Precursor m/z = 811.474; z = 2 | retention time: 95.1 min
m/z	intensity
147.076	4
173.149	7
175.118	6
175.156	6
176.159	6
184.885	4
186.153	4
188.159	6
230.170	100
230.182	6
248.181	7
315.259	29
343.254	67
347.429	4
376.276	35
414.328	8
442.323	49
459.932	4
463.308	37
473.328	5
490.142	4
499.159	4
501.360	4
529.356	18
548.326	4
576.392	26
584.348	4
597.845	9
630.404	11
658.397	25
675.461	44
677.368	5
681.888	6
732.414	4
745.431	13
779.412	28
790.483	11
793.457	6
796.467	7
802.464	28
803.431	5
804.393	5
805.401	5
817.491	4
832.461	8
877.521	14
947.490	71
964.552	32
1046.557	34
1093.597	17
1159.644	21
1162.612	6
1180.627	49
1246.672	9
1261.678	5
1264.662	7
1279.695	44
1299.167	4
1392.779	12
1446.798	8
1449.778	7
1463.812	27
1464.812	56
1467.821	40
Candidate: [TMT6plex]-LVSESSDVLSK[TMT6plex] (confident)
Modified residues: a TMT 6/10/11-plex tag on the N-terminus and a TMT 6/10/11-plex tag on K11
Formula: C65[13C]8H126N14[15N]2O24
Bond coverage: 10 of 10
Species: Felis catus
Measured neutral mass: 1620.933 Da
Residues the ladder does not order: none
Matched peaks: intact tag = 230.17, a1 = 315.26, b1 = 343.25, y1 = 376.28, a2 = 414.33, b2 = 442.32, y2 = 463.31, a3 = 501.36, b3 = 529.36, y3 = 576.39, a4 = 630.40, b4 = 658.40, y4 = 675.46, b5 = 745.43, y5 = 790.48, precursor-18(2+) = 802.46, b6 = 832.46, y6 = 877.52, b7 = 947.49, y7 = 964.55, b8 = 1046.56, y8 = 1093.60, b9 = 1159.64, y9-18 = 1162.61, y9 = 1180.63, b10 = 1246.67, y10-18 = 1261.68, y10 = 1279.70

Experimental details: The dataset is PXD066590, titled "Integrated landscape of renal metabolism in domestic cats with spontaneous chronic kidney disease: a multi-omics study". The material is from Felis catus. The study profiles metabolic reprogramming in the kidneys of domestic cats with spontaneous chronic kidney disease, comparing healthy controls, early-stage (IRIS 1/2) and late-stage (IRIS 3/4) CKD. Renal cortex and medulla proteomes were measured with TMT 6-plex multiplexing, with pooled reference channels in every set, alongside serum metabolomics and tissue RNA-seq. Proteolysis was carried out with trypsin. MS/MS acquired on Orbitrap Fusion Lumos.